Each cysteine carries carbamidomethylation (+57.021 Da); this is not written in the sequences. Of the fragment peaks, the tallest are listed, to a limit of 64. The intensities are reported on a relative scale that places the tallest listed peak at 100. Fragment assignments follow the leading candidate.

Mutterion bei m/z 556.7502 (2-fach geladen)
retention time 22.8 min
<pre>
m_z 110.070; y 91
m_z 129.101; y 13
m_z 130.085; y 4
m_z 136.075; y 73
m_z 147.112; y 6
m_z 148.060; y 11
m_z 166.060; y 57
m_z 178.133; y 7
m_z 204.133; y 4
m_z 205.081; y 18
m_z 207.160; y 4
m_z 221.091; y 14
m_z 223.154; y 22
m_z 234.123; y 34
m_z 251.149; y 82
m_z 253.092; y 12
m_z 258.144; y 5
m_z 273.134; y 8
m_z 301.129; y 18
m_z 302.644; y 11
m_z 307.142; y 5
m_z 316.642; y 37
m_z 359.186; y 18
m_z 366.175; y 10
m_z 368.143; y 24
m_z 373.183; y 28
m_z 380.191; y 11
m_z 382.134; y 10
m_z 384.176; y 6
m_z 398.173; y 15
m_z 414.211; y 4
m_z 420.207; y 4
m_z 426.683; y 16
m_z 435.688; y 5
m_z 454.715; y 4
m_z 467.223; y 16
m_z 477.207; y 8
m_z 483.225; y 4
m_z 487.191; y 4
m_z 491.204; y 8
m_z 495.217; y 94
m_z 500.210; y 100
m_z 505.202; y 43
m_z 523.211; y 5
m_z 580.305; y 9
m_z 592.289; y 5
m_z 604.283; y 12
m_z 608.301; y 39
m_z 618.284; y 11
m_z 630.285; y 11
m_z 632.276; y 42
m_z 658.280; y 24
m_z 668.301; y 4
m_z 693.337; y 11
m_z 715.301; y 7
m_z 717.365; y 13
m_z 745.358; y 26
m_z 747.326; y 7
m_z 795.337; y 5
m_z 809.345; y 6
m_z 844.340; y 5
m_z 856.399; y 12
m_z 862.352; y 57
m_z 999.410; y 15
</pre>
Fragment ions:
- 110.07: imm. H
- 136.08: imm. Y
- 148.06: y1
- 205.08: y2
- 221.09: YG internal
- 223.15: a2
- 251.15: b2
- 253.09: HD internal
- 273.13: HY-CO internal
- 301.13: HY internal
- 366.18: b3
- 368.14: y3
- 373.18: b6(2+)
- 380.19: EIH internal
- 382.13: HDE internal
- 414.21: IHY internal
- 454.72: b7(2+)
- 467.22: a4
- 477.21: b4-H2O
- 483.23: b8(2+)
- 487.19: y4-H2O
- 491.20: y8-H2O(2+)
- 495.22: b4
- 500.21: y8(2+)
- 505.20: y4
- 580.31: a5
- 608.30: b5
- 618.28: y5
- 717.37: a6
- 745.36: b6
- 747.33: y6
- 844.34: y7-H2O
- 862.35: y7
- 999.41: y8
Top candidate: IHDEIHYGE [99%]
Formula: C49H69N13O17 | Share of listed intensity explained: 69% | Bond coverage: 8 of 8 | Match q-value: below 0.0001 | Protein match: Alanine dehydrogenase (Fjoh_4205, A5FC52) | Species: Flavobacterium johnsoniae | Precursor neutral mass: 1111.486 Da | Order not fixed by the main ion series: none
Probably co-isolated: SGLYTTASEGK/2 at m/z 557.27, with y1 147.11, y2 204.13, b3 258.14, y4 420.21, y6 592.29, y7 693.34, y8 856.40

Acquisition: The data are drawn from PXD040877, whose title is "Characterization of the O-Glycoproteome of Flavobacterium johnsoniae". The sample was prepared from Flavobacterium johnsoniae UW101. Sample conditions: strain: UW101; material: soluble fraction; extract: SDS-PAGE gel bands, trypsin digest. Proteins were subjected to digestion with trypsin. Spectrometer: Orbitrap Fusion Lumos.